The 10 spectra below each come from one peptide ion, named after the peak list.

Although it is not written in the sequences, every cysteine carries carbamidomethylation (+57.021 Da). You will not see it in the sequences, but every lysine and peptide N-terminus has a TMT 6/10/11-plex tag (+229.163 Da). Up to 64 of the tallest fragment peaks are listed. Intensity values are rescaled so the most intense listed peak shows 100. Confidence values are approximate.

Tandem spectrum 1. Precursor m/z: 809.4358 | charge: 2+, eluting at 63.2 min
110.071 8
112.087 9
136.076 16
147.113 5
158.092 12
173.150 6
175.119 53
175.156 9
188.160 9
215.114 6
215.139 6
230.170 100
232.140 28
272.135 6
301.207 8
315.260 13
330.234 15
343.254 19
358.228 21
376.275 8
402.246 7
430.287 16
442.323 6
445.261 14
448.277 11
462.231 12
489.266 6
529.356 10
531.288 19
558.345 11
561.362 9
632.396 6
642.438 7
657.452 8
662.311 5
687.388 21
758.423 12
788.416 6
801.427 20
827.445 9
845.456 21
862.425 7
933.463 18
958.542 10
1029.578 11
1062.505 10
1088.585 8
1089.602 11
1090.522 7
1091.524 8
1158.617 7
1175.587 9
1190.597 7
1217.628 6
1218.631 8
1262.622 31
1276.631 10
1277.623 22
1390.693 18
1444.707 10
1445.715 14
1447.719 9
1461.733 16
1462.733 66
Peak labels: 112.087 R-NH3 immonium, 158.092 y1-NH3, 175.119 y1, 230.170 tag ion, 272.135 y2-NH3, 315.260 a1, 343.254 b1, 402.246 y3, 430.287 b2, 529.356 b3, 531.288 y4, 642.438 b4
Top hit: LSVLNSEDELNR
ID confidence: confident, 99%
Modifications: only the fixed ones
Share of listed intensity explained: 30%
Bond coverage: 7 of 11
Source protein: Msx2-interacting protein (SPEN, Q96T58)
Species: Homo sapiens
Neutral mass: 1616.857 Da

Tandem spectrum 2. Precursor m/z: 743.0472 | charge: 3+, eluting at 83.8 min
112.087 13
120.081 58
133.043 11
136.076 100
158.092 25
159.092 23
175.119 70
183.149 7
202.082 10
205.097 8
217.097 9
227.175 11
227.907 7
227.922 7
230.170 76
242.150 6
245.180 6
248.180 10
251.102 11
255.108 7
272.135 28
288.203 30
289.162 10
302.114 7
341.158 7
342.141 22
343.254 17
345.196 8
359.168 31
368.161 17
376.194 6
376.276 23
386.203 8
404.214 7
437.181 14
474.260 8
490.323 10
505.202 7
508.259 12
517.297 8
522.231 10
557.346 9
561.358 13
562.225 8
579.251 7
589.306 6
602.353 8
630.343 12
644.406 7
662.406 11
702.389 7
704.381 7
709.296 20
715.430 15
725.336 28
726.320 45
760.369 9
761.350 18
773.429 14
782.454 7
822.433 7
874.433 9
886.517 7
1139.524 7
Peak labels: 112.087 R-NH3 immonium, 120.081 F immonium, 133.043 C(cam) immonium, 158.092 y1-NH3, 159.092 W immonium, 175.119 y1, 230.170 tag ion, 288.203 y2, 343.254 b1, 386.203 y3-NH3, 490.323 b2, 561.358 b3, 589.306 y4, 662.406 b4, 702.389 y5, 773.429 y6, 822.433 b5, 886.517 y7, 1139.524 b8
Top hit: LFATCSDDTTIALWDLR
ID confidence: confident, 99%
Modifications: only the fixed ones
Share of listed intensity explained: 40%
Bond coverage: 12 of 16
Source protein: DDB1- and CUL4-associated factor 10 (DCAF10, Q5QP82)
Species: Homo sapiens
Neutral mass: 2226.120 Da

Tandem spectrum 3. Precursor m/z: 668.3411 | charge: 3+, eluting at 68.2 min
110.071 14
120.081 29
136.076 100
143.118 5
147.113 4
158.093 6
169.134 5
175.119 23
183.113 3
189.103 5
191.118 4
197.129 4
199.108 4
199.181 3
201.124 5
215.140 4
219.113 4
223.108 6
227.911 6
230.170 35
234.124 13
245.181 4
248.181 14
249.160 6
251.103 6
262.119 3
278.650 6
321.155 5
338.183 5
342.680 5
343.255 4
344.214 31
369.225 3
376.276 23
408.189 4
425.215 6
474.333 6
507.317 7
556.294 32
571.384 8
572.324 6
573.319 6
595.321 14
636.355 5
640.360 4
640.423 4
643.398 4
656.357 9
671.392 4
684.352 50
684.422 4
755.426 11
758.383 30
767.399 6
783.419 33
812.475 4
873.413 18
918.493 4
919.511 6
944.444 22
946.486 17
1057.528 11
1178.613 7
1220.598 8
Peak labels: 136.076 Y immonium, 158.093 y1-NH3, 175.119 y1, 183.113 int(LS-H2O), 201.124 int(LS), 223.108 int(SY-CO), 230.170 tag ion, 251.103 int(SY), 321.155 y2-NH3, 338.183 y2, 344.214 b1, 408.189 y3-NH3, 425.215 y3, 556.294 b3, 595.321 y5, 656.357 a4, 684.352 b4, 755.426 a5, 758.383 y6, 783.419 b5, 873.413 y7, 918.493 a6, 944.444 y8, 946.486 b6, 1057.528 y9, 1220.598 y10
Top hit: NPDQVYLADYGLSYR
ID confidence: confident, 99%
Modifications: only the fixed ones
Share of listed intensity explained: 66%
Bond coverage: 12 of 14
Source protein: Serine/threonine-protein kinase VRK2 (VRK2, Q86Y07)
Species: Homo sapiens
Neutral mass: 2002.001 Da

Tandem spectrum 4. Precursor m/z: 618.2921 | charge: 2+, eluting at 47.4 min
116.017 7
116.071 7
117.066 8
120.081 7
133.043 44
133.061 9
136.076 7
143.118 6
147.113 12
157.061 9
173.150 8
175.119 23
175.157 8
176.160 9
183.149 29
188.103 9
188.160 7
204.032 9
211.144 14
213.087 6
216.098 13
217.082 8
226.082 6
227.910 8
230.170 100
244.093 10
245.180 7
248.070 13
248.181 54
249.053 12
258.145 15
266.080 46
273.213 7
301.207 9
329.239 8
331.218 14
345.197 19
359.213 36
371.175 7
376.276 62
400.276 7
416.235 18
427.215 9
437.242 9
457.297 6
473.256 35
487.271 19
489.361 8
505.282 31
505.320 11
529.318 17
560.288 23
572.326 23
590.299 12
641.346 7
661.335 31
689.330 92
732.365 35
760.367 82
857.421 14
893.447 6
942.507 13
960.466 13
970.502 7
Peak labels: 133.043 C(cam) immonium, 230.170 tag ion, 248.070 y2-H2O, 266.080 y2, 273.213 a1, 301.207 b1, 371.175 int(PLC), 473.256 b3, 560.288 b4, 661.335 a5, 689.330 b5, 760.367 b6, 857.421 b7, 942.507 a8, 970.502 b8
Top hit: AGDSEAPLCS
ID confidence: confident, 98%
Modifications: only the fixed ones
Share of listed intensity explained: 43%
Bond coverage: 7 of 9
Source protein: CAAX prenyl protease 2 (RCE1, Q9Y256)
Species: Homo sapiens
Neutral mass: 1234.570 Da

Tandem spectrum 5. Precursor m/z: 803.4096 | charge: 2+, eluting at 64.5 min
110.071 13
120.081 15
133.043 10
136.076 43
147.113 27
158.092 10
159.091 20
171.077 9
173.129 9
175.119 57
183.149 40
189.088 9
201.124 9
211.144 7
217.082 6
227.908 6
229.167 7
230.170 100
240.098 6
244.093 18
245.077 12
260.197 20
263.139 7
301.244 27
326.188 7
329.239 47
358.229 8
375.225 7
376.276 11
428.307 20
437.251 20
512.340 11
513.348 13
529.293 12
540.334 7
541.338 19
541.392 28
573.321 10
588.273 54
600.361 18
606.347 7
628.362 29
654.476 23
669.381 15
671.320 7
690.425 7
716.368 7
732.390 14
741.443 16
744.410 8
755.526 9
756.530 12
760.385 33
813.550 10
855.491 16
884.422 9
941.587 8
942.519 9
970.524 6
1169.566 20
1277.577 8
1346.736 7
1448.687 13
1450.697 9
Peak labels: 120.081 F immonium, 136.076 Y immonium, 158.092 y1-NH3, 175.119 y1, 230.170 tag ion, 301.244 a1, 329.239 b1, 437.251 y3, 744.410 b5, 1169.566 b8, 1277.577 y10
Top hit: VGQETFYDVYR
ID confidence: probable, 90%
Modifications: only the fixed ones
Share of listed intensity explained: 33%
Bond coverage: 4 of 10
Source protein: Ubiquinol-cytochrome c reductase complex assembly factor 5 (UQCC5, Q8WVI0)
Species: Homo sapiens
Neutral mass: 1604.805 Da

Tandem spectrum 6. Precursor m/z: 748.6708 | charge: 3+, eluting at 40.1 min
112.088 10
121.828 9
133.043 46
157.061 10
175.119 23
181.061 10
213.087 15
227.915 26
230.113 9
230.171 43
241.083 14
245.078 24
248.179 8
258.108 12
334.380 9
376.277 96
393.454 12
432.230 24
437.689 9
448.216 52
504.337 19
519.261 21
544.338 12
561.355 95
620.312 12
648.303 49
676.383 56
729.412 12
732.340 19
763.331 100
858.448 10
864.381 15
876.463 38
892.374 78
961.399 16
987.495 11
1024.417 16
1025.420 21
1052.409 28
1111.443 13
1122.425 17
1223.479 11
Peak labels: 133.043 C(cam) immonium, 230.113 int(TQ), 230.171 tag ion, 245.078 int(ED), 258.108 int(QE), 376.277 y1, 432.230 b2, 504.337 y2, 519.261 b3, 561.355 y3, 620.312 a4, 648.303 b4, 676.383 y4, 729.412 y5-H2O, 732.340 y11-H2O++, 763.331 b5, 858.448 y6-H2O, 864.381 a6, 876.463 y6, 892.374 b6, 987.495 y7-NH3, 1052.409 b7
Top hit: SDSEDECSTQEADGQK
ID confidence: confident, 99%
Modifications: only the fixed ones
Share of listed intensity explained: 72%
Bond coverage: 11 of 15
Neutral mass: 2242.991 Da

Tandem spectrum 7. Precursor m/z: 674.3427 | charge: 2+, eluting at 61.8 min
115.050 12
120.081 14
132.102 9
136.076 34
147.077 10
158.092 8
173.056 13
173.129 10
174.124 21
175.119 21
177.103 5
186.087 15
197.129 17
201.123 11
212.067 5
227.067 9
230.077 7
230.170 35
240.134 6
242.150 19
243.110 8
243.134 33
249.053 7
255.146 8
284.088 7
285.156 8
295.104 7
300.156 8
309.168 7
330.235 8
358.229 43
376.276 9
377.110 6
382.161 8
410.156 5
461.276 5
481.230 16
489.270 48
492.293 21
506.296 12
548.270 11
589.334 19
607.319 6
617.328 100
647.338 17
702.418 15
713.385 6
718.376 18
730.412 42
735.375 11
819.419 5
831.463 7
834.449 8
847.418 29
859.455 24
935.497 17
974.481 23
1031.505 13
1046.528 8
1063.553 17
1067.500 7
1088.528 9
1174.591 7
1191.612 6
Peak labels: 132.102 y1, 230.077 int(DGG), 230.170 tag ion, 242.150 y2-H2O, 243.110 int(GGQ), 243.134 y2-NH3, 300.156 y3-NH3, 330.235 a1, 358.229 b1, 461.276 a2, 489.270 b2, 589.334 a3, 617.328 b3, 702.418 a4, 713.385 b4-NH3, 730.412 b4, 831.463 a5, 859.455 b5, 974.481 b6, 1031.505 b7, 1088.528 b8
Top hit: QMQLEDGGQL
ID confidence: confident, 99%
Modifications: only the fixed ones
Share of listed intensity explained: 49%
Bond coverage: 9 of 9
Source protein: Ribosome biogenesis protein SLX9 homolog (SLX9, Q9NSI2)
Species: Homo sapiens
Neutral mass: 1346.671 Da

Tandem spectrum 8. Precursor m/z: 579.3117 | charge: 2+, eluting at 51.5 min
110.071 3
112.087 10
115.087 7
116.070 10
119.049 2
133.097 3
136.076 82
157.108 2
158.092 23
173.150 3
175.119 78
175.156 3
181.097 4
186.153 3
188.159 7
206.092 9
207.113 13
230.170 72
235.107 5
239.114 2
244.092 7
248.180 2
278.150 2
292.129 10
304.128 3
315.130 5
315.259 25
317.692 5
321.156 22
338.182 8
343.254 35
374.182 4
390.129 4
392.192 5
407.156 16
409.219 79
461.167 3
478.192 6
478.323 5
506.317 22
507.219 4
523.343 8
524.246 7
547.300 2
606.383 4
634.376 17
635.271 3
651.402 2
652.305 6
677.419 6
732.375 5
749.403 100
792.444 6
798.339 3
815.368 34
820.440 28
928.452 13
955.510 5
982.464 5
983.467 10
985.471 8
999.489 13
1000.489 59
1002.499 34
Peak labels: 112.087 R-NH3 immonium, 136.076 Y immonium, 157.108 y1-H2O, 158.092 y1-NH3, 175.119 y1, 207.113 int(AY-CO), 230.170 tag ion, 235.107 int(AY), 244.092 int(QD), 292.129 int(YQ), 315.130 int(QDA), 315.259 a1, 321.156 y2-NH3, 338.182 y2, 343.254 b1, 392.192 y3-NH3, 407.156 int(YQD), 409.219 y3, 478.192 int(YQDA), 478.323 a2, 506.317 b2, 507.219 y4-NH3, 524.246 y4, 606.383 a3, 634.376 b3, 652.305 y5, 732.375 b4-NH3, 749.403 b4, 792.444 a5, 798.339 y6-NH3, 815.368 y6, 820.440 b5
Top hit: IYQDAYR
ID confidence: confident, 99%
Modifications: only the fixed ones
Share of listed intensity explained: 75%
Bond coverage: 6 of 6
Source protein: Transcription factor A, mitochondrial (TFAM, Q00059)
Species: Homo sapiens
Neutral mass: 1156.609 Da

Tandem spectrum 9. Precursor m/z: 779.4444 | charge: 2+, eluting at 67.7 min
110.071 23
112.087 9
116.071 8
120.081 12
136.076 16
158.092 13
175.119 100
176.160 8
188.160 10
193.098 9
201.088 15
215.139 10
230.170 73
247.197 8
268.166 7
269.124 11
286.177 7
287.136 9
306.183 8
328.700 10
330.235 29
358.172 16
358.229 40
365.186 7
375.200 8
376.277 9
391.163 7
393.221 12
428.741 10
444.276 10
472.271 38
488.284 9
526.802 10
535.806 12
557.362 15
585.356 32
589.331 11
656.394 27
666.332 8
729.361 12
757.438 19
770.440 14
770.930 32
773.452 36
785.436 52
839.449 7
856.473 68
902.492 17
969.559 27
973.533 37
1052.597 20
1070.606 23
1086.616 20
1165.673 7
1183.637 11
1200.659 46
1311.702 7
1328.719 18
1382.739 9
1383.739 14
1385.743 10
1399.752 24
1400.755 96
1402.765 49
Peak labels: 112.087 R-NH3 immonium, 158.092 y1-NH3, 175.119 y1, 201.088 int(AE), 215.139 int(IT), 230.170 tag ion, 268.166 int(AIT-H2O), 286.177 int(AIT), 287.136 y2-NH3, 330.235 a1, 358.172 y3-NH3, 358.229 b1, 375.200 y3, 444.276 a2, 472.271 b2, 488.284 y4, 557.362 a3, 585.356 b3, 589.331 y5, 656.394 b4, 757.438 a5, 770.440 parent-H2O++, 770.930 parent-NH3++, 773.452 y7, 785.436 b5, 839.449 b6-NH3, 856.473 b6, 902.492 y8, 969.559 b7, 973.533 y9, 1052.597 b8-H2O, 1070.606 b8, 1086.616 y10, 1165.673 b9-H2O, 1183.637 y11-NH3, 1200.659 y11
Top hit: QNLAEAITLAER
ID confidence: confident, 99%
Modifications: only the fixed ones
Share of listed intensity explained: 68%
Bond coverage: 10 of 11
Source protein: Golgin subfamily A member 5 (GOLGA5, Q8TBA6)
Species: Homo sapiens
Neutral mass: 1556.874 Da

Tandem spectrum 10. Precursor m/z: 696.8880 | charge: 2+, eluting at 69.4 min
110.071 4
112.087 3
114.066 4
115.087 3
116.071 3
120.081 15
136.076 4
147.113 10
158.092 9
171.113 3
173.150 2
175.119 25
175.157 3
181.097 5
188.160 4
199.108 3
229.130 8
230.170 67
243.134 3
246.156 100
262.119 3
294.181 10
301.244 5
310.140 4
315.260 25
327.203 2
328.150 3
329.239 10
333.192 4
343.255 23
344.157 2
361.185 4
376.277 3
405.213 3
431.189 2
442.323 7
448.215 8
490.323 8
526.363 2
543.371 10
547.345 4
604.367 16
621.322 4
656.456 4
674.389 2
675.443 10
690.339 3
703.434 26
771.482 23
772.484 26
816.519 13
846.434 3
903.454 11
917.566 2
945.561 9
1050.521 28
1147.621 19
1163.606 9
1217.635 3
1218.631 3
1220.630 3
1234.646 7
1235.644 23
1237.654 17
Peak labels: 112.087 R-NH3 immonium, 120.081 F immonium, 158.092 y1-NH3, 175.119 y1, 229.130 y2-NH3, 230.170 tag ion, 243.134 int(LE), 246.156 y2, 262.119 int(FGG), 315.260 a1, 327.203 int(GGVL), 343.255 b1, 344.157 y3-NH3, 361.185 y3, 431.189 y4-NH3, 448.215 y4, 490.323 b2, 547.345 b3, 604.367 b4, 675.443 a5, 690.339 y6, 703.434 b5, 816.519 b6, 846.434 y8, 903.454 y9, 917.566 a7, 945.561 b7, 1050.521 y10, 1147.621 b9
Top hit: IFGGVLESDAR
ID confidence: confident, 99%
Modifications: only the fixed ones
Share of listed intensity explained: 66%
Bond coverage: 10 of 10
Source protein: HCLS1-associated protein X-1 (HAX1, O00165)
Species: Homo sapiens
Neutral mass: 1391.761 Da

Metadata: Species of origin: Homo sapiens. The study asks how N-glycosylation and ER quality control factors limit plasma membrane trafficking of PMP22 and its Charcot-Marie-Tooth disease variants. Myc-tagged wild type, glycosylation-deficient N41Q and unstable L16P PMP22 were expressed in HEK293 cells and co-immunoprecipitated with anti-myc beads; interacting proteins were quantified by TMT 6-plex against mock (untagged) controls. Experimental condition: strain: HEK293; material: cell lysate; treatment: anti-myc co-immunoprecipitation (PMP22 bait); extract: anti-myc immunoprecipitate; method: TMT 6-plex, MudPIT LC-MS/MS. Protease for the digest: trypsin. Note that fragmentation was by HCD.